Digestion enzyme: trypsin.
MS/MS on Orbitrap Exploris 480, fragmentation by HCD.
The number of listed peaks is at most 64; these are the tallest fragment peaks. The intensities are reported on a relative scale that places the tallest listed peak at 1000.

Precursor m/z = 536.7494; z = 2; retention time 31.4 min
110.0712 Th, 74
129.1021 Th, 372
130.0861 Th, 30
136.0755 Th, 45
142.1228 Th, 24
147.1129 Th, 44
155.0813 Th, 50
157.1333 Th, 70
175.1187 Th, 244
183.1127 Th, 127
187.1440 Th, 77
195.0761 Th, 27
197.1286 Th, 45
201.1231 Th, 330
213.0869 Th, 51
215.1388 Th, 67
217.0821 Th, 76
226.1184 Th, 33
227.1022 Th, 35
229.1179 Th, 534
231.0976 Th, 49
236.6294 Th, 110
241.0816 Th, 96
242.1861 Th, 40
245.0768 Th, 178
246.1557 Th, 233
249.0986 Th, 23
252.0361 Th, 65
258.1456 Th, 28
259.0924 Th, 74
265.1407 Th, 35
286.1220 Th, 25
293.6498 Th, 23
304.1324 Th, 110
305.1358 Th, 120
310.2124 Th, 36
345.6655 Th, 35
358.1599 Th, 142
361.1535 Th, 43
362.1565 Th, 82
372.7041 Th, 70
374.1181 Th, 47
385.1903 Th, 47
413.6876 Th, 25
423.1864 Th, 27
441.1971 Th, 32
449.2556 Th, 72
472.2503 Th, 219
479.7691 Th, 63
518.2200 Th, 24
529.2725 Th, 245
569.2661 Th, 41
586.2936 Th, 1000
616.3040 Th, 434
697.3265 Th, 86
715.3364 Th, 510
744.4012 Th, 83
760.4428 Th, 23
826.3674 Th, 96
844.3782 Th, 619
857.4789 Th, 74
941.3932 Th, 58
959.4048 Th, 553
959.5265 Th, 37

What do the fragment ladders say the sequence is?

The precursor at m/z 536.7494 with charge 2+ has a neutral mass of 1071.484 Da.

y series, C-terminal residue first, counted from water plus a proton (19.018):
y1 175.1187: +156.1009 = R
y2 246.1557: +71.0370 = A
y4 472.2503: +226.0946 = possibly E + P (order not shown)
y5 529.2725: +57.0222 = G
y6 586.2936: +57.0211 = G
y7 715.3364: +129.0428 = E
y8 844.3782: +129.0418 = E
y9 959.4048: +115.0266 = D
Difference between MH+ and the last y ion: 113.09 = L/I

b ladder, starting at 1.007 for a proton, read from the N-terminus:
b2 229.1179: +228.1106 = possibly D + L/I, or E + V, or M + P (order not shown)
b3 358.1599: +129.0420 = E

Combined: LDEEGG(226.0946 Da)AR. These steps give only the mass of each gap. L is written for L/I.

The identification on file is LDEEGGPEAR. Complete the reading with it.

PE weighs 226.095, for the gap of 226.0946.
The peptide's calculated mass is 1071.483 Da.

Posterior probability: 0.99
What each peak is:
586.2936	y6
844.3782	y8
959.4048	y9
229.1179	b2
715.3364	y7
201.1231	a2
529.2725	y5
175.1187	y1
246.1557	y2
472.2503	y4
245.0768	internal DE
358.1599	b3
826.3674	y8-H2O
241.0816	internal EE-H2O
697.3265	y7-H2O
217.0821	internal DE-CO
259.0924	internal EE
941.3932	y9-H2O
155.0813	internal GP
231.0976	internal EE-CO
374.1181	internal DEE
569.2661	y6-NH3
227.1022	internal PE
265.1407	y5(2+)
413.6876	y8-H2O(2+)
293.6498	y6(2+)